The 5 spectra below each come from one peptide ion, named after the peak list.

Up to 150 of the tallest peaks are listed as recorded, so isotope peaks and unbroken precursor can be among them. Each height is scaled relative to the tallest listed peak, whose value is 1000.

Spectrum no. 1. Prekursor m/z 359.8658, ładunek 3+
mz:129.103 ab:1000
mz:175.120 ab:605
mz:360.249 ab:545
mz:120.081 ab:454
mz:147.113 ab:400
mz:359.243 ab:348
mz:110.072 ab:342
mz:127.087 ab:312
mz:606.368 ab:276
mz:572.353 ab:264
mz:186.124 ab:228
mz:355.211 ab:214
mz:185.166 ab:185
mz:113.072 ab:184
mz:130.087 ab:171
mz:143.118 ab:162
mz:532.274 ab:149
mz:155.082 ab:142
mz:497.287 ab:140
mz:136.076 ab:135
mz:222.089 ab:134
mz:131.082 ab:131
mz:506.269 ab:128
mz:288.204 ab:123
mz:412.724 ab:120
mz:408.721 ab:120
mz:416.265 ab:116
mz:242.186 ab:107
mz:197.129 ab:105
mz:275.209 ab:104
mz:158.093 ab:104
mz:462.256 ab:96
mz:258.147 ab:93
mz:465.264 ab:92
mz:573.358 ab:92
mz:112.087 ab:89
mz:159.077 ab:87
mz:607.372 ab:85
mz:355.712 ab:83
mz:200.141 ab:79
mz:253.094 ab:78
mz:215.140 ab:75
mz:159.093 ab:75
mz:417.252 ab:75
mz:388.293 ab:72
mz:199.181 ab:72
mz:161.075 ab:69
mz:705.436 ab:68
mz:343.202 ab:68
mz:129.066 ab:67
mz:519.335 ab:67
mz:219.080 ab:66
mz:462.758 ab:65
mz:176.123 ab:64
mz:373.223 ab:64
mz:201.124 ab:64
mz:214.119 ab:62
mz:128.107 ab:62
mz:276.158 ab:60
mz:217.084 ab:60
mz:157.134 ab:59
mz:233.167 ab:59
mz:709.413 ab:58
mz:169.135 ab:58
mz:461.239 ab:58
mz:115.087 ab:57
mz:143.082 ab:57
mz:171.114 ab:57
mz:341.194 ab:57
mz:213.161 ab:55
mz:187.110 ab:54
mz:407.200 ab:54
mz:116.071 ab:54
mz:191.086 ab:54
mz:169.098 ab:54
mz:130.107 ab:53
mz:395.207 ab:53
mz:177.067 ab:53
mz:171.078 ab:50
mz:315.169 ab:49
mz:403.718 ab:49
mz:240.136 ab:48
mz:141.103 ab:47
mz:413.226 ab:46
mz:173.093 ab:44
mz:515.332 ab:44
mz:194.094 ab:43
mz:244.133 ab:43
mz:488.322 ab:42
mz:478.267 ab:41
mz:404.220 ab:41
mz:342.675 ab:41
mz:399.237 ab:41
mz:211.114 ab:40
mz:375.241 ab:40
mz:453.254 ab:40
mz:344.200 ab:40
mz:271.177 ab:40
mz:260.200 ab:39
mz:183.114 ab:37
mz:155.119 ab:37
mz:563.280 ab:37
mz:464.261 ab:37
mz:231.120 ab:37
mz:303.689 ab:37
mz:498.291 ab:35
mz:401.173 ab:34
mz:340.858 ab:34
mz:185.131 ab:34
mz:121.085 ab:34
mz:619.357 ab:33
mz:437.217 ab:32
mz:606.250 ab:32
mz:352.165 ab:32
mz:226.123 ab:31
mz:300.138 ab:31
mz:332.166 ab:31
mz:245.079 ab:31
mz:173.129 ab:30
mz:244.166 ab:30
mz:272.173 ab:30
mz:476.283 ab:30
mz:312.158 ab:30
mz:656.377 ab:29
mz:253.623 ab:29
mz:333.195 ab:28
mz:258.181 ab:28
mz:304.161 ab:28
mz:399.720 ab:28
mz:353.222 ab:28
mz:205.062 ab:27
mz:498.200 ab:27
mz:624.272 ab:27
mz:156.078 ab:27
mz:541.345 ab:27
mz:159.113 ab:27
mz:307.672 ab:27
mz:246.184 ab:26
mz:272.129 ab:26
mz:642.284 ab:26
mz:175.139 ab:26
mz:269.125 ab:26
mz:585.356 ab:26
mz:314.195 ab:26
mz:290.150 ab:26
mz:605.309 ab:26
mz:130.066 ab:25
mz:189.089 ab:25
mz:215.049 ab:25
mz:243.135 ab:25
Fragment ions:
110.072  imm(H)
112.087  imm(R-NH3)
127.087  a2
155.082  b2
158.093  y1-NH3
175.120  y1
176.123  y1 13C
253.623  b5^2+
271.177  y2-NH3
288.204  y2
312.158  internal PVD
340.858  y9^3+
352.165  internal VDH
355.211  y6^2+
355.712  y6^2+ 13C
399.237  y3-NH3
403.718  y7-H2O^2+
404.220  y7-H2O^2+ 13C
412.724  y7^2+
413.226  y7^2+ 13C
416.265  y3
453.254  y8-H2O^2+
462.256  y8^2+
462.758  y8^2+ 13C
515.332  y4
572.353  y5
573.358  y5 13C
605.309  internal PVDHGV
709.413  y6
Best candidate: GPVDHGVQIR (99%)
Error: +2.7 ppm
Share of listed intensity explained: 25%
Cleavages seen: 9 of 9

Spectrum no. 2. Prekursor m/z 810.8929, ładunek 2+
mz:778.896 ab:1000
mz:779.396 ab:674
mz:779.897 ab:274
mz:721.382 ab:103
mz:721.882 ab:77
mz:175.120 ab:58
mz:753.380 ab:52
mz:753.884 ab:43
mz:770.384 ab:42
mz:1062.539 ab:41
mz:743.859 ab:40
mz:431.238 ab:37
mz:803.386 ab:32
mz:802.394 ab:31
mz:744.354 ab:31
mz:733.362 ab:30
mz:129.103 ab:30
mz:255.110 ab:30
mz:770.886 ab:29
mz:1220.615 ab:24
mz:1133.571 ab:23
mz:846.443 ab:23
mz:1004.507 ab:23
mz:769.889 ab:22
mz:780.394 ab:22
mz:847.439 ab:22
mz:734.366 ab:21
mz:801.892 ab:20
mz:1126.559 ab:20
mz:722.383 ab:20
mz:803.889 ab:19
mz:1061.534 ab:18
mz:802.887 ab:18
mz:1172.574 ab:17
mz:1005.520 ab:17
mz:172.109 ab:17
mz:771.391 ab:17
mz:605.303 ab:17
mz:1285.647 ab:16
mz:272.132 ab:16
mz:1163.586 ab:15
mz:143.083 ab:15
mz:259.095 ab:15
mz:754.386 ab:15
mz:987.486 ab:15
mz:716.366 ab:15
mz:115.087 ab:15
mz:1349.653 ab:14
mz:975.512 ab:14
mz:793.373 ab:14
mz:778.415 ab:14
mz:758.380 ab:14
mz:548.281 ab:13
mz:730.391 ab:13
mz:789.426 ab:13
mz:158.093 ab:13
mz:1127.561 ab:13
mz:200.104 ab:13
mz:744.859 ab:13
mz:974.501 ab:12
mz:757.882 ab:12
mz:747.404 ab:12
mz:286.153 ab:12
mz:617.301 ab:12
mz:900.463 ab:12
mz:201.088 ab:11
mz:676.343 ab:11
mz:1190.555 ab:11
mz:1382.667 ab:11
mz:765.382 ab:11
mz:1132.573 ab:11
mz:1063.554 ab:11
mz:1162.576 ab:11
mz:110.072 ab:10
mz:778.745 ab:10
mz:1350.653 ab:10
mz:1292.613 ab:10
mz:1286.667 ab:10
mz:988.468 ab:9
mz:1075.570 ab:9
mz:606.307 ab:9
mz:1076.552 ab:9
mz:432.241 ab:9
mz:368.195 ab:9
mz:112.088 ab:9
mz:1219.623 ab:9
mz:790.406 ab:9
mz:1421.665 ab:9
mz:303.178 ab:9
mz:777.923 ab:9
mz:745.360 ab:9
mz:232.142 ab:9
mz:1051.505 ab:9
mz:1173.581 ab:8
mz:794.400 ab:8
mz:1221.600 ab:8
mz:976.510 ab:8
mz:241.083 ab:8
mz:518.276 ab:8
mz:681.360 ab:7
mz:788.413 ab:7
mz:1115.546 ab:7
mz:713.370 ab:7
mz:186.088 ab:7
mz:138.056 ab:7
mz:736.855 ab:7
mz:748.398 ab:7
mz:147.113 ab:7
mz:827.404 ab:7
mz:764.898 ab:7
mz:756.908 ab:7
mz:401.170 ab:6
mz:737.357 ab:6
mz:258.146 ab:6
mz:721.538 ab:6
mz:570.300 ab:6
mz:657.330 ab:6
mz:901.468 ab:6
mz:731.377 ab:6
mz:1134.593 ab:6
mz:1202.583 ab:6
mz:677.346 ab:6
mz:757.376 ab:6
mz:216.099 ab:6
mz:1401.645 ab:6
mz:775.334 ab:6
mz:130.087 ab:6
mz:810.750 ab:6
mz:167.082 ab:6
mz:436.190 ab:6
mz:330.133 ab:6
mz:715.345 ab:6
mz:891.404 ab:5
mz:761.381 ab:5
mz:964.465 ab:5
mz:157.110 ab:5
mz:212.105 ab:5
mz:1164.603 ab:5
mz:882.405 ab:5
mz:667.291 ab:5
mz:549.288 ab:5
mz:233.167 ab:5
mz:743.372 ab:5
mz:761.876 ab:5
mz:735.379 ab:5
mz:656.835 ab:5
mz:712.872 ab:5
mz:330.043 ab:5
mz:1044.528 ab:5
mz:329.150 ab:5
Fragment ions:
112.088  imm(R-NH3)
157.110  y1-H2O
158.093  y1-NH3
175.120  y1
255.110  b2-NH3
272.132  b2
286.153  y3-NH3
303.178  y3
368.195  b3-NH3
431.238  y4
432.241  y4 13C
570.300  b5
617.301  y6
657.330  b6
713.370  y7-NH3
721.382  y14-CH4SO^2+
721.882  y14-CH4SO^2+ 13C
722.383  y14-CH4SO^2+ 13C2
730.391  y7
753.380  y14^2+
753.884  y14^2+ 13C
754.386  y14^2+ 13C2
778.896  precursor-CH4SO^2+
779.396  precursor-CH4SO^2+ 13C
779.897  precursor-CH4SO^2+ 13C2
780.394  precursor-CH4SO^2+ 13C3
801.892  precursor-H2O^2+
802.394  precursor-H2O^2+ 13C
827.404  b8-CH4SO
891.404  b8
900.463  y9-CH4SO
901.468  y9-CH4SO 13C
964.465  y9
987.486  y10-CH4SO
1115.546  y11-CH4SO
1126.559  b11-CH4SO
1127.561  b11-CH4SO 13C
1172.574  y12-CH4SO
1173.581  y12-CH4SO 13C
1190.555  b11
1285.647  y13-CH4SO
1349.653  y13
1350.653  y13 13C
1382.667  b14-CH4SO
Best candidate: DRLGQSSM(ox)LGEQGAR (90%)
Error: +1.7 ppm
Share of listed intensity explained: 69%
Cleavages seen: 9 of 14

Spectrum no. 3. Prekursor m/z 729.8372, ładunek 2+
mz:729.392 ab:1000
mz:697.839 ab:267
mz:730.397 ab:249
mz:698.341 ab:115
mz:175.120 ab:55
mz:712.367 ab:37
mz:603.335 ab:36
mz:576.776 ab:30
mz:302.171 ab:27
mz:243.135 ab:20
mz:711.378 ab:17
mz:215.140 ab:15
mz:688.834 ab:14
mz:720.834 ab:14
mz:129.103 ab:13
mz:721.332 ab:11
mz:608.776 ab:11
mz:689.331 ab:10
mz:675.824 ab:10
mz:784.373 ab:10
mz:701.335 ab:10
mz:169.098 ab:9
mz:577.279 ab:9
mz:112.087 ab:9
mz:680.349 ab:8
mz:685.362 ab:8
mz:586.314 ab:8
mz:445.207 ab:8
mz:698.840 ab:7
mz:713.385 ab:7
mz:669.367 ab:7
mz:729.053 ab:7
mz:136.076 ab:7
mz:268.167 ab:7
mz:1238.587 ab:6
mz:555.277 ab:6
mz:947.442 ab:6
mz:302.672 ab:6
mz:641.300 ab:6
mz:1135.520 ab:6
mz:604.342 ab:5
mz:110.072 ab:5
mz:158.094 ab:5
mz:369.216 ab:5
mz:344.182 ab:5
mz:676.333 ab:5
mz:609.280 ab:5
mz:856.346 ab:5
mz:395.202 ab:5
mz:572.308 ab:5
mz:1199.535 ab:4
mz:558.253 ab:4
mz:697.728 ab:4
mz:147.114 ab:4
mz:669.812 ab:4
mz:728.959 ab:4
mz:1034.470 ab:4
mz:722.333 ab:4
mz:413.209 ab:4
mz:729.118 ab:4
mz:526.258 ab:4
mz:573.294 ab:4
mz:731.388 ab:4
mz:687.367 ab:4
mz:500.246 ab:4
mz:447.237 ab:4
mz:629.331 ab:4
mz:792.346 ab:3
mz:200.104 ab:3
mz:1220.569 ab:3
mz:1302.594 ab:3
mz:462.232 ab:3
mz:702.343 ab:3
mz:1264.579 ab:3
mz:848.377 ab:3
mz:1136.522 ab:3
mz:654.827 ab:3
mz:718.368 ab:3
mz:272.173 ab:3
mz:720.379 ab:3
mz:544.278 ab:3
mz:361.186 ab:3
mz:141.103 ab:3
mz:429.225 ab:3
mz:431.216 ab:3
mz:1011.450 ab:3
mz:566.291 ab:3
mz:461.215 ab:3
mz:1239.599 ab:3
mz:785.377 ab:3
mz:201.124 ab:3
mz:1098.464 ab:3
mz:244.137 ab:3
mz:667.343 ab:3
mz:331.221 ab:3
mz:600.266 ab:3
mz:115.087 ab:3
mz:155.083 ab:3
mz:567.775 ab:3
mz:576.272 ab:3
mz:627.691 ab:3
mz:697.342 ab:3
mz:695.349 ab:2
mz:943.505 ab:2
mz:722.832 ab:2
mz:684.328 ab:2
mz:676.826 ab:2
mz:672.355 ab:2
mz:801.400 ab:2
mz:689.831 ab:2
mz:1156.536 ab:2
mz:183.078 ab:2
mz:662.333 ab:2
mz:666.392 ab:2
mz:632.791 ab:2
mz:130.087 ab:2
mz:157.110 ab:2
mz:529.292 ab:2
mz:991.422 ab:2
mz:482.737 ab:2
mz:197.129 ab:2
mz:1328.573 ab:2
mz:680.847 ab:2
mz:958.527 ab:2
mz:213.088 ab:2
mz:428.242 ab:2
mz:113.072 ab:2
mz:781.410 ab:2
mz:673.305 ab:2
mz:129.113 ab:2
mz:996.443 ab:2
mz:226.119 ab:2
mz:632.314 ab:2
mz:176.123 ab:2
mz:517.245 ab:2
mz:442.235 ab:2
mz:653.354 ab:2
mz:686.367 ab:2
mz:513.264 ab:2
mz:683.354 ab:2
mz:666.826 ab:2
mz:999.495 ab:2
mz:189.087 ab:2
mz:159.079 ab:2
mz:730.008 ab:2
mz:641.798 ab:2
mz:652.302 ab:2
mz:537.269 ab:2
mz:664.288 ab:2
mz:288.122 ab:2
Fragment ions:
112.087  imm(R-NH3)
129.113  imm(R)
136.076  imm(Y)
157.110  y1-H2O
158.094  y1-NH3
175.120  y1
176.123  y1 13C
215.140  a2
243.135  b2
244.137  b2 13C
331.221  y2
344.182  b3
413.209  b4-H2O
428.242  y3-NH3
429.225  internal GTNR
431.216  b4
529.292  y4-NH3
558.253  y9^2+
576.272  b5-H2O
576.776  y10-CH4SO^2+
577.279  y10-CH4SO^2+ 13C
586.314  y5-NH3
600.266  y10-NH3^2+
603.335  y5
604.342  y5 13C
608.776  y10^2+
609.280  y10^2+ 13C
664.288  y11-H2O^2+
697.839  precursor-CH4SO^2+
698.341  precursor-CH4SO^2+ 13C
698.840  precursor-CH4SO^2+ 13C2
701.335  y6-NH3
702.343  y6-NH3 13C
718.368  y6
720.834  precursor-H2O^2+
721.332  precursor-H2O^2+ 13C
792.346  b7-CH4SO
801.400  y7-CH4SO
848.377  y7-NH3
856.346  b7
1098.464  y9-NH3
1328.573  y11-NH3
Best candidate: IETSYM(ox)DGTNRR (99%)
Error: +2.0 ppm
Share of listed intensity explained: 29%
Cleavages seen: 7 of 11

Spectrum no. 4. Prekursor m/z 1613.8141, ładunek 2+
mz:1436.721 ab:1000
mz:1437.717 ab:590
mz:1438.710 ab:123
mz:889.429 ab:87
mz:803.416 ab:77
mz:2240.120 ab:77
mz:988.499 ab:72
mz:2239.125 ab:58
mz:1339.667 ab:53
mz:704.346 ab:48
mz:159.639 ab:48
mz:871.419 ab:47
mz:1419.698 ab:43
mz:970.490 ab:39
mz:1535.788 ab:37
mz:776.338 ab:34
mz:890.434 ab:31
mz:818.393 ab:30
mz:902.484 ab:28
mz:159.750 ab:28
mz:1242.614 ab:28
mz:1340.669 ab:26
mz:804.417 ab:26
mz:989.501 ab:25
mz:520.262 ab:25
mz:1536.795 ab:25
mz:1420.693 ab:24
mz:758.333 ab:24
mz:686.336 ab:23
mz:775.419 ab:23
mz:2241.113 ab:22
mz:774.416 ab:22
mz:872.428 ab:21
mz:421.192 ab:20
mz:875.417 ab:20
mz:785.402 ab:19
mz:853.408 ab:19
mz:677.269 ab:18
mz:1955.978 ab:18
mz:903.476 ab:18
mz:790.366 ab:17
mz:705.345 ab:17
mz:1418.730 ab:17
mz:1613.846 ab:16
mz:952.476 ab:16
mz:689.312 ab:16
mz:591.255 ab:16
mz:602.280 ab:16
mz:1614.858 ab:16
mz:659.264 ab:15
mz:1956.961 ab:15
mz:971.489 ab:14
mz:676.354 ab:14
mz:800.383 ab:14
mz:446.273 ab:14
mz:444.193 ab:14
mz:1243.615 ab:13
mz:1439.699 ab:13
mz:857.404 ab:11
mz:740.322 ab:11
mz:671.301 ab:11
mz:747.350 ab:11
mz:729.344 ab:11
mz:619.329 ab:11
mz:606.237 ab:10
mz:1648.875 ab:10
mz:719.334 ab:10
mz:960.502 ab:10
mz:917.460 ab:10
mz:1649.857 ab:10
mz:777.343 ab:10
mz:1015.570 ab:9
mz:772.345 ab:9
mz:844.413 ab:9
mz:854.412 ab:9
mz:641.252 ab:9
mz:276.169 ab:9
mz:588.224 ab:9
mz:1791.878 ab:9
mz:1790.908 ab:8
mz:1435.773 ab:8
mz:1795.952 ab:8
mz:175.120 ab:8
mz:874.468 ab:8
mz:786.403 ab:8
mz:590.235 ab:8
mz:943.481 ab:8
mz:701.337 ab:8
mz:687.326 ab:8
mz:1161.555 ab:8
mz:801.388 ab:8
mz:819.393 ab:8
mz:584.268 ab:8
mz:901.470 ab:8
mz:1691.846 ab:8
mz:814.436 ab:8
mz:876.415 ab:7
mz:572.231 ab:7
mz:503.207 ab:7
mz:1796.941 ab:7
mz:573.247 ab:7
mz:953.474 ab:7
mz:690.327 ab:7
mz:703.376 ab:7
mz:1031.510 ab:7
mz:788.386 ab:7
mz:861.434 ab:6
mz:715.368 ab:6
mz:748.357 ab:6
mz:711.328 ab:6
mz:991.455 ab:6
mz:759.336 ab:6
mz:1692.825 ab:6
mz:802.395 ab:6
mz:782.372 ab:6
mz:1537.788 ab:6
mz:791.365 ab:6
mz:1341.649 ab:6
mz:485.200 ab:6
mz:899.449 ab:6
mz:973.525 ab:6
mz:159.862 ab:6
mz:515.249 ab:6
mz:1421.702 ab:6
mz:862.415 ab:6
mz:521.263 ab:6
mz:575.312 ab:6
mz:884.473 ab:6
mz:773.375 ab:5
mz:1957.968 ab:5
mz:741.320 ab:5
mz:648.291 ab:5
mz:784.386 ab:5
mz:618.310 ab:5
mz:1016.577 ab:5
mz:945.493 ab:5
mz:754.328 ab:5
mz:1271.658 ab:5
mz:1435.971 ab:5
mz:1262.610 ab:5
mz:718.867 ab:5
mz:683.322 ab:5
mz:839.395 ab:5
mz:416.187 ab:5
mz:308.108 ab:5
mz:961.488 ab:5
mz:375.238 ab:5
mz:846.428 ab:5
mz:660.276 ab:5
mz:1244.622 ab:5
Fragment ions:
175.120  y1
276.169  y2
308.108  internal C(cam)F
375.238  y3
421.192  internal C(cam)FL
444.193  internal PSVC(cam)
446.273  y4
520.262  internal VC(cam)FL
521.263  internal VC(cam)FL 13C
575.312  y5
618.310  b7
703.376  y6
704.346  internal PSVC(cam)FL
705.345  internal PSVC(cam)FL 13C
729.344  b8-H2O
747.350  b8
748.357  b8 13C
774.416  y7
800.383  b9-H2O
801.388  b9-H2O 13C
802.395  b9-H2O 13C2
818.393  b9
819.393  b9 13C
861.434  a10
871.419  b10-H2O
872.428  b10-H2O 13C
889.429  b10
890.434  b10 13C
960.502  a11
970.490  b11-H2O
971.489  b11-H2O 13C
988.499  b11
989.501  b11 13C
1031.510  y9
1242.614  y11
1243.615  y11 13C
1244.622  y11 13C2
1271.658  b14
1339.667  y12
1340.669  y12 13C
1419.698  y13-NH3
1420.693  y13-NH3 13C
1421.702  y13-NH3 13C2
1436.721  y13
1437.717  y13 13C
1438.710  y13 13C2
1535.788  y14
1536.795  y14 13C
1537.788  y14 13C2
1648.875  y15
1691.846  b17
1790.908  b18
1795.952  y16
1796.941  y16 13C
1955.978  y17
2239.125  y20
2240.120  y20 13C
2241.113  y20 13C2
Best candidate: VLSSSGSEAAVPSVC(cam)FLVPPPNQEAQEAVTR (90%)
Error: +5.0 ppm
Share of listed intensity explained: 73%
Cleavages seen: 20 of 30

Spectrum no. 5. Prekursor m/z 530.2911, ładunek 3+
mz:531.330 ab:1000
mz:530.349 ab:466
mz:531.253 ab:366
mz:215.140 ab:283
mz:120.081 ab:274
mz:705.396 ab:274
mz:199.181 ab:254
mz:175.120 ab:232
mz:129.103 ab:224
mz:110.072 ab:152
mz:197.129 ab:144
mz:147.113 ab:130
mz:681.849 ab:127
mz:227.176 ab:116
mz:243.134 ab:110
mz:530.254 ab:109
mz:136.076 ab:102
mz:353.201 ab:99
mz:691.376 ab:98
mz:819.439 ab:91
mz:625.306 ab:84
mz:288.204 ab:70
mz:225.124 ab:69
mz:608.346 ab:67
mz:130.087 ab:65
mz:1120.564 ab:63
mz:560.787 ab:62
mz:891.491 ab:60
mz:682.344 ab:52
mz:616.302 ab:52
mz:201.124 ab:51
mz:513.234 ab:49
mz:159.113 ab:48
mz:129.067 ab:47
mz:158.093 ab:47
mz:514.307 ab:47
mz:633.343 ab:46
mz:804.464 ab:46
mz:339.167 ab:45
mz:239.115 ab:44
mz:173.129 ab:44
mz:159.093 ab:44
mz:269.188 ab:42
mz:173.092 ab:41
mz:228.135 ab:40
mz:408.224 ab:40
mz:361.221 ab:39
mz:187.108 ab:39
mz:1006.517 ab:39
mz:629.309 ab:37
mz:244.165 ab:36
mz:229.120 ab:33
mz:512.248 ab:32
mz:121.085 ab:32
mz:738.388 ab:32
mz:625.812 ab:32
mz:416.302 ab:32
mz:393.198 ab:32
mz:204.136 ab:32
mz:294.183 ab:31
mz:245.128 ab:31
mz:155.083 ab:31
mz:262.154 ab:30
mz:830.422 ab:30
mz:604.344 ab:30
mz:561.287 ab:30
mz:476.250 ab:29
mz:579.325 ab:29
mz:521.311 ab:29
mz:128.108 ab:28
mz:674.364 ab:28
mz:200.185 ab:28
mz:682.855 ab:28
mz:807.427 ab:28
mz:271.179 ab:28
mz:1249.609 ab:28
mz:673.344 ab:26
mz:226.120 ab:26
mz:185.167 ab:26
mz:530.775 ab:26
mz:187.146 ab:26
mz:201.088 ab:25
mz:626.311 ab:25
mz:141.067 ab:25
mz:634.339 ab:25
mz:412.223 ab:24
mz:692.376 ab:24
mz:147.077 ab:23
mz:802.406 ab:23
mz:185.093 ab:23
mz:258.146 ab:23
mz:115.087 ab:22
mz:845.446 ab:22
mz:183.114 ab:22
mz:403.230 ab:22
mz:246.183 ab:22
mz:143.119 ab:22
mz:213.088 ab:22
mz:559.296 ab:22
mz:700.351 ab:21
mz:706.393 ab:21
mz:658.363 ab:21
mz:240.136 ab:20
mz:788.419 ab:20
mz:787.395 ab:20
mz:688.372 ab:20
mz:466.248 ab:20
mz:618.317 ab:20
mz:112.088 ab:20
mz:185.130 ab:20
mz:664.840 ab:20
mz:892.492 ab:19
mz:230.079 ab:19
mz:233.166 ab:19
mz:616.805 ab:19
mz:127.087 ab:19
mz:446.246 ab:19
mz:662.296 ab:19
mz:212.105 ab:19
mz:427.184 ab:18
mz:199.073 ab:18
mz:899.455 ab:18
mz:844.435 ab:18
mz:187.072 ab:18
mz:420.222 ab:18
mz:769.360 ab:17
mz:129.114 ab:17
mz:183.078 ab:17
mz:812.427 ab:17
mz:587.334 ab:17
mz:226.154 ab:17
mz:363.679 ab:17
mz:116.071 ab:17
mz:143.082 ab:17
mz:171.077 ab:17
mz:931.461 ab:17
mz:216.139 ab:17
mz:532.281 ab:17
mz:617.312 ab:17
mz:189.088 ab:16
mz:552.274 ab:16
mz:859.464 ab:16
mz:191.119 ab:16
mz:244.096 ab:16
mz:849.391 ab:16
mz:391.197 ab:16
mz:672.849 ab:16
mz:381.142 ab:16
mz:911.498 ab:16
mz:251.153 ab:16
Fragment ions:
112.088  imm(R-NH3)
129.114  imm(R)
158.093  y1-NH3
175.120  y1
199.181  a2
200.185  a2 13C
227.176  b2
245.128  y2-NH3
262.154  y2
361.221  y3
446.246  y8^2+
476.250  y4
552.274  y10-NH3^2+
560.787  y10^2+
561.287  y10^2+ 13C
604.344  y5
616.302  y11-H2O^2+
616.805  y11-H2O^2+ 13C
617.312  y11-H2O^2+ 13C2
625.306  y11^2+
625.812  y11^2+ 13C
626.311  y11^2+ 13C2
672.849  y12-H2O^2+
673.344  y12-NH3^2+
681.849  y12^2+
691.376  y6
692.376  y6 13C
738.388  y13^2+
804.464  y7
891.491  y8
892.492  y8 13C
1006.517  y9
1120.564  y10
1249.609  y11
Best candidate: LLLENDSLSKDVSR (99%)
Error: +2.9 ppm
Share of listed intensity explained: 21%
Cleavages seen: 13 of 13

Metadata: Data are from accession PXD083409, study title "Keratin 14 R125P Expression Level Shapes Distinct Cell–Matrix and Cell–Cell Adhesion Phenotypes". Species sampled: Homo sapiens. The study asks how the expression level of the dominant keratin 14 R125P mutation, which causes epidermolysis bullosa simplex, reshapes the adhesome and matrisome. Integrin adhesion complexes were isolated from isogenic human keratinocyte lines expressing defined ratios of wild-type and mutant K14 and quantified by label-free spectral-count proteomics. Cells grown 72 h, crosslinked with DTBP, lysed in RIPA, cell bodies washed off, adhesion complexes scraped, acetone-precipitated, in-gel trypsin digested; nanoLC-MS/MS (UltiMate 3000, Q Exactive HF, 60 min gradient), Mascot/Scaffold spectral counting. The sample: material: integrin adhesion complexes from keratinocytes; time: 72 h culture; extract: DTBP-crosslinked integrin adhesion complex isolation, in-gel trypsin digestion. Digestion was done with trypsin. Source instrument: Q Exactive HF.